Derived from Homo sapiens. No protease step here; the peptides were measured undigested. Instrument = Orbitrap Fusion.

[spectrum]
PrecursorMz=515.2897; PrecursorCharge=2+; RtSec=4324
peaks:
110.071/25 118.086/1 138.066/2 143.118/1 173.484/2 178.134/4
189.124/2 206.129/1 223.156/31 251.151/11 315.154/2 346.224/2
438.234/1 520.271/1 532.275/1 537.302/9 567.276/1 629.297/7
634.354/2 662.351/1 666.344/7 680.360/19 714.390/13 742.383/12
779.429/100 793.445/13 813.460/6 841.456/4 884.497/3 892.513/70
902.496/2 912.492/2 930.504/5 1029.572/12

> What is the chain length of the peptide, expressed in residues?
The peptide has 9 residues.

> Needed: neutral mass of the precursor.
1028.565 Da [(m/z − 1.00728) × 2].

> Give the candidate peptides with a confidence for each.
HLIEKATFA (confidence 99%)

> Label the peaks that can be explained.
779.429: y7, 892.513: y8, 223.156: a2, 110.071: immonium H, 1029.572: precursor, 251.151: b2, 537.302: y5, 666.344: y6, 346.224: b3-18, 520.271: y5-17

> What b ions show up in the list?
b2.

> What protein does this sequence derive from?
TOM1-like protein 1 (TOM1L1, O75674), residues 17 to 25.

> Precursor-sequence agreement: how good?
The calculated m/z is 515.2900, so the error is -0.6 ppm.